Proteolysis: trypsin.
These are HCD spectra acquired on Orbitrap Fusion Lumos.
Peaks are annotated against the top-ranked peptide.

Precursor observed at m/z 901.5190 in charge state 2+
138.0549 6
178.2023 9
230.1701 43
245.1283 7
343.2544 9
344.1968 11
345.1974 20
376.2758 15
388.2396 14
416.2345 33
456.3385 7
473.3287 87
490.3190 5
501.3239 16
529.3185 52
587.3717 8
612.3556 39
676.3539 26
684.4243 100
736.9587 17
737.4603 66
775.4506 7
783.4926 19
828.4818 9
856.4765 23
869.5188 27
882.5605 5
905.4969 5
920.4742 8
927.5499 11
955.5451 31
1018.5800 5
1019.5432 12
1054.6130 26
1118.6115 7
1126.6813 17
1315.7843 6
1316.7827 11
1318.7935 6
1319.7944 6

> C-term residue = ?
K (lysine).

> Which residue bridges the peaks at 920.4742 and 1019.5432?
The gap equals 99.0690 and corresponds to valine (V), which has a residue mass of 99.0684.

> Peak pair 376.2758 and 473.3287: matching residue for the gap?
That is a gap of 97.0529, so it matches proline (P) (residue mass 97.0528).

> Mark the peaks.
ion	m/z
y1 +K(tmt)	376.28
y2 +P	473.33
y3 +N	587.37
y4 +P	684.42
y5 +V	783.49
y6 +V	882.56
y8 +PF	1126.68
b1 +(tmt)-D	345.20
b2 +A	416.23
b3 +L	529.32
b4 +M(ox)	676.35
b6 +PF	920.47
b7 +V	1019.54
b8 +V	1118.61
b4-CH4SO	612.36
b6-CH4SO	856.48
b7-CH4SO	955.55
b8-CH4SO	1054.61
a2	388.24
a3	501.32
precursor-CH4SO²⁺	869.52
internal PF	245.13
internal PFV	344.20
whole tag	230.17

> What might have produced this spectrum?
- (tmt)-DALM(ox)PFVVPNPK(tmt) [firm, 99%]

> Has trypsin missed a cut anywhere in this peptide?
There are none.

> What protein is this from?
Fumarylacetoacetase (Fah, P35505), residues 267 to 278.

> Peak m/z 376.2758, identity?
The ion observed at m/z 376.2758 is y1. It represents the last residue (K), charge 1+.